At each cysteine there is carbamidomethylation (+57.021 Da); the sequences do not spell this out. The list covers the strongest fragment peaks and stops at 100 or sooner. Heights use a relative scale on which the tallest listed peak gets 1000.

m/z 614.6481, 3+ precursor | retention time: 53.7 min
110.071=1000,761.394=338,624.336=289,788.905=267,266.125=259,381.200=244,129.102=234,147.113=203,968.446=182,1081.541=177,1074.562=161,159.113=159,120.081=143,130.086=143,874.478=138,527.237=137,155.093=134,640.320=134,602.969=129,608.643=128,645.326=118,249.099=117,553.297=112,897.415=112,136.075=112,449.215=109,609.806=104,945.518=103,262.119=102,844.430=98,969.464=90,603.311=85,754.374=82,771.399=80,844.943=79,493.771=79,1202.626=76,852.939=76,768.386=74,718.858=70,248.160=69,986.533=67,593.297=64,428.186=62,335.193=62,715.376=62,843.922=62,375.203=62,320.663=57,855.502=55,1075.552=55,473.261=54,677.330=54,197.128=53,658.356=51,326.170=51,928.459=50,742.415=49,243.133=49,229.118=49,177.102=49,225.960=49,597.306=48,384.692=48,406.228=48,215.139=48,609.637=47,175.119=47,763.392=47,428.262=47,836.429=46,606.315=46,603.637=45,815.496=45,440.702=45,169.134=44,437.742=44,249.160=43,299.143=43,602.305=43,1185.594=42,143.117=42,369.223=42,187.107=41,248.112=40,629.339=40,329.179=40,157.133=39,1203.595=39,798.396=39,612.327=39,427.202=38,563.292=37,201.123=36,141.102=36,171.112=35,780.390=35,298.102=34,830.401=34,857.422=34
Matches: {"HQFNLQEALHAFASTK": "confident"}
Monoisotopic mass: 1840.9220 Da
Explained intensity: 66%
Annotated peaks: [(110.071, "imm(H)"), (120.081, "imm(F)"), (129.102, "y1-H2O"), (130.086, "y1-NH3"), (147.113, "y1"), (248.112, "b2-H2O"), (248.160, "y2"), (249.099, "b2-NH3"), (262.119, "internal FN"), (266.125, "b2"), (320.663, "b5²⁺"), (335.193, "y3"), (375.203, "internal FNL"), (381.200, "y7²⁺"), (384.692, "b6²⁺"), (406.228, "y4"), (437.742, "y8²⁺"), (440.702, "b7-NH3²⁺"), (449.215, "b7²⁺"), (473.261, "y9²⁺"), (527.237, "b4"), (553.297, "y5"), (593.297, "y11-NH3²⁺"), (608.643, "precursor-H2O³⁺"), (609.806, "b10²⁺"), (612.327, "a5"), (624.336, "y6"), (640.320, "b5"), (645.326, "b11²⁺"), (658.356, "y12²⁺"), (715.376, "y13²⁺"), (718.858, "b12²⁺"), (754.374, "b13²⁺"), (761.394, "y7"), (768.386, "b6"), (780.390, "y14-NH3²⁺"), (788.905, "y14²⁺"), (844.430, "y15-NH3²⁺"), (852.939, "y15²⁺"), (874.478, "y8"), (897.415, "b7"), (945.518, "y9"), (1074.562, "y10"), (1081.541, "b9"), (1185.594, "y11-NH3"), (1202.626, "y11")]

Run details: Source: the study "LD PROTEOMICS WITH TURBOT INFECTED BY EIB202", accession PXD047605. The material is from Scophthalmus maximus. Recorded for this sample: material: liver lipid droplets; time: 48 hours post-injection; treatment: PBS injection (control). Digestion: trypsin. Instrument and fragmentation method: Q Exactive HF, HCD.